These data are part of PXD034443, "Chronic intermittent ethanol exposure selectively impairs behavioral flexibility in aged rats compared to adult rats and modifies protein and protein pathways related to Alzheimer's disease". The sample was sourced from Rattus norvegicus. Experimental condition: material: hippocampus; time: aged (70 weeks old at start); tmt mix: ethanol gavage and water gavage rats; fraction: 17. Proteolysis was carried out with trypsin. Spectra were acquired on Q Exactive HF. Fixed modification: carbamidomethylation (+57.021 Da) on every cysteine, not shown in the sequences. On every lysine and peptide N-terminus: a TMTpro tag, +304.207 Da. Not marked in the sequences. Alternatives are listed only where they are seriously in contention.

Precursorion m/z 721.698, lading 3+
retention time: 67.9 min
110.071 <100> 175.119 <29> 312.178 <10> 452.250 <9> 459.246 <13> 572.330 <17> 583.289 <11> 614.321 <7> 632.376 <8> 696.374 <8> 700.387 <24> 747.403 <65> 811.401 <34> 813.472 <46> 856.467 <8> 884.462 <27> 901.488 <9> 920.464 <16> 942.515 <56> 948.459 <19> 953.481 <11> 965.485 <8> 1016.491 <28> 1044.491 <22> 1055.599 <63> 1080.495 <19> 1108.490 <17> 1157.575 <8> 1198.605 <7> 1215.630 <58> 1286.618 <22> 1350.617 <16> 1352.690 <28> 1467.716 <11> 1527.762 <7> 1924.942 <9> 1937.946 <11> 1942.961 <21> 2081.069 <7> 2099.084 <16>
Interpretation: M(+15.99)MLDHCLELQLFHR
P(correct): 95%
Modified residues: oxidation on M1 | Chemical formula: C88[13C]7H152N24[15N]2O25S3 | Calculated monoisotopic mass: 2162.0760 Da | Cleavages seen: 13 of 13 | Order not fixed by the main ion series: none
Interpreted peaks: Imm-H at 110.071, y1 at 175.119, y2 at 312.178, b1 at 452.250, y3 at 459.246, y4 at 572.330, b2 at 583.289, b3-CH4SO at 632.376, b3 at 696.374, y5 at 700.387, b4-CH4SO at 747.403, b4 at 811.401, y6 at 813.472, b5-CH4SO at 884.462, a5 at 920.464, y7 at 942.515, b5 at 948.459, b6-CH4SO at 1044.491, y8 at 1055.599, a6 at 1080.495, b6 at 1108.490, b7-CH4SO at 1157.575, y9-NH3 at 1198.605, y9 at 1215.630, b8-CH4SO at 1286.618, b8 at 1350.617, y10 at 1352.690, y11 at 1467.716, b10-CH4SO at 1527.762